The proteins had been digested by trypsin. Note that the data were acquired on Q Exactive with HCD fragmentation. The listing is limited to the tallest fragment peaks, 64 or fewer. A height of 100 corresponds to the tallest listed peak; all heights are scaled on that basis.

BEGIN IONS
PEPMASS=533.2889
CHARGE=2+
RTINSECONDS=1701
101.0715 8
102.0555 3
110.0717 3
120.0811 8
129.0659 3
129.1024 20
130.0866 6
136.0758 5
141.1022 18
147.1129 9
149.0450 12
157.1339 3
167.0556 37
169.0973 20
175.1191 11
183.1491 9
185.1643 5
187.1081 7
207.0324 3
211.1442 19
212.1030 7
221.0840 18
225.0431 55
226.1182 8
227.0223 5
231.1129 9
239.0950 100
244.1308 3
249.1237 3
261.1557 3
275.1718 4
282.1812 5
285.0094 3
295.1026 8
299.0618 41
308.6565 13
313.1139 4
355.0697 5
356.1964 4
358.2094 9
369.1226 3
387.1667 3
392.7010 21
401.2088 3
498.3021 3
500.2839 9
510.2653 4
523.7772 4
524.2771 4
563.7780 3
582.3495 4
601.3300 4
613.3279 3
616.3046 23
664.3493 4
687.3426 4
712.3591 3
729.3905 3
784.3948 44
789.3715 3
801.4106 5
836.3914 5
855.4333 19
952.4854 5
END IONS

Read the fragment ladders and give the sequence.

The precursor is at m/z 533.2889, its charge is 2+, and its neutral mass is 1064.563 Da.

For the y series, read from the C-terminus and start from water plus a proton (19.018):
y1 175.1191: +156.1013 = R
y? 616.3046: +441.1855 = a gap that this step does not resolve
y? 687.3426: +71.0380 = A
y? 784.3948: +97.0522 = P
y? 855.4333: +71.0385 = A
y? 952.4854: +97.0521 = P
Subtracting the last y ion from MH+: 113.09 = L/I

Take a proton (1.007) as the start and read the b series from the N-terminus:
b2 211.1442: +210.1369 = a gap that fits L/I + P (order open)
b3 282.1812: +71.0370 = A

Result: LPAPA<441.1855>R, incomplete where a mass is shown. Leu and Ile weigh the same, so both are written L.

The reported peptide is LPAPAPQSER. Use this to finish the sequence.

PQSE weighs 441.186, for the gap of 441.1855.
Calculated mass 1064.561 Da; observed 1064.563 Da.

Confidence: 99%
Fragment assignments: 101.0715 [imm(Q)], 102.0555 [imm(E)], 175.1191 [y1], 183.1491 [a2], 211.1442 [b2], 282.1812 [b3], 308.6565 [y5++], 392.7010 [y7++], 616.3046 [y5], 687.3426 [y6], 784.3948 [y7], 855.4333 [y8], 952.4854 [y9]